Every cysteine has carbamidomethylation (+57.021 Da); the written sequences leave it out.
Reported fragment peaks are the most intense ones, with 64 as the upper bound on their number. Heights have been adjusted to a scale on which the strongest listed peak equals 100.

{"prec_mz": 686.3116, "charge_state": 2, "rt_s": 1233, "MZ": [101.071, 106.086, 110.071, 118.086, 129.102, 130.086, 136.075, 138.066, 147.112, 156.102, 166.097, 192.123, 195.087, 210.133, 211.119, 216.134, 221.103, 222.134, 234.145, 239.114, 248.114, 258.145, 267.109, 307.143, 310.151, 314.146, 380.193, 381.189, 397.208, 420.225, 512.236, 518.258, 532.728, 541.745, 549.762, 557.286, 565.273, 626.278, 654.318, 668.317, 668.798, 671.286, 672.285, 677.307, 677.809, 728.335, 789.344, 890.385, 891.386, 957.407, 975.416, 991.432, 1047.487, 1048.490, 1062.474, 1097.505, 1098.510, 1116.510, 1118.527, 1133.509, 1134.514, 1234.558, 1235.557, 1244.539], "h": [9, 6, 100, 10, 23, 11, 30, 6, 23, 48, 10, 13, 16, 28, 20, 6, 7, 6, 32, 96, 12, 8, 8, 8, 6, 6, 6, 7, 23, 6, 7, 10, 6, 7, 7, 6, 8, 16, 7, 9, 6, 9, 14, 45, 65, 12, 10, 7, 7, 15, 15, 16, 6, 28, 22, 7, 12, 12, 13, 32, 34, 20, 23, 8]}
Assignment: HTAATTYNDYSK
How sure: 99%
PTMs: none | Formula: C59H86N16O22 | Explained intensity: 67% | Bond coverage: 11 of 11 | Observed mass: 1370.609 Da | Order taken from the database: none
Assigned peaks: 110.071 H immonium, 129.102 y1-H2O+, 130.086 y1-NH3+, 136.075 Y immonium, 147.112 y1+, 211.119 a2+, 216.134 y2-H2O+, 221.103 b2-H2O+, 234.145 y2+, 239.114 b2+, 310.151 b3+, 381.189 b4+, 397.208 y3+, 512.236 y4+, 565.273 b6-H2O+, 626.278 y5+, 677.307 prec-H2O++, 677.809 prec-H2O++ isotope, 728.335 b7-H2O+, 789.344 y6+, 890.385 y7+, 891.386 y7+ isotope, 957.407 b9-H2O+, 975.416 b9+, 991.432 y8+, 1062.474 y9+, 1133.509 y10+, 1134.514 y10+ isotope, 1234.558 y11+, 1235.557 y11+ isotope

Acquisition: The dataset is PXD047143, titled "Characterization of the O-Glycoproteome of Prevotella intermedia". Sampled organism(s): Prevotella intermedia ATCC 25611 = DSM 20706. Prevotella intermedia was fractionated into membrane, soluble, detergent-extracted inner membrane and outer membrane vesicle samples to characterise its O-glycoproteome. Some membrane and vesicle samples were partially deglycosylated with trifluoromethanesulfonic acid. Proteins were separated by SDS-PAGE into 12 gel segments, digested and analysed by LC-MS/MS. Conditions of this sample: strain: ATCC 25611. Cleavage enzyme: trypsin. Recorded on Orbitrap Fusion Lumos.